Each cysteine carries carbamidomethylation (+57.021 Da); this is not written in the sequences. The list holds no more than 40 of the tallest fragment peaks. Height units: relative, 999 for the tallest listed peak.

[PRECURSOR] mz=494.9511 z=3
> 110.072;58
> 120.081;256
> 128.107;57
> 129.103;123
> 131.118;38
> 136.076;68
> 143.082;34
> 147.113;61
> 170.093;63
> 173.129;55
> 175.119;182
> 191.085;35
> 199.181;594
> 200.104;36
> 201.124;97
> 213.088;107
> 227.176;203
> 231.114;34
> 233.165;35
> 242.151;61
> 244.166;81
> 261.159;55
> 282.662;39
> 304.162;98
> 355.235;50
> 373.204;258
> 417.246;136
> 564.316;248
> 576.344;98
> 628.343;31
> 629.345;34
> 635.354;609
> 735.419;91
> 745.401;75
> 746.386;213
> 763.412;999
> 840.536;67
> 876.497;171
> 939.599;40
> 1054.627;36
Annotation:
y1: 147.113
y2: 244.166
y8: 840.536
y9: 939.599
y10: 1054.627
y11 2+: 576.344
b2: 201.124
y1-H2O: 129.103
a2: 173.129
Best hit: ISMPDVGLNLKAPK - 0.90
Calculated monoisotopic mass: 1481.8276 Da
Mass error: +2.6 ppm
Intensity explained: 12%
Bond coverage: 7 of 13
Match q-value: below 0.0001
Measured neutral mass: 1481.831 Da

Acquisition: This one is from Homo sapiens. Cells grown 72 h, crosslinked with DTBP, lysed in RIPA, cell bodies washed off, adhesion complexes scraped, acetone-precipitated, in-gel trypsin digested; nanoLC-MS/MS (UltiMate 3000, Q Exactive HF, 60 min gradient), Mascot/Scaffold spectral counting. Recorded for this sample: material: integrin adhesion complexes from keratinocytes; time: 72 h culture; extract: DTBP-crosslinked integrin adhesion complex isolation, in-gel trypsin digestion. Protease for the digest: trypsin. These spectra were measured on Q Exactive HF.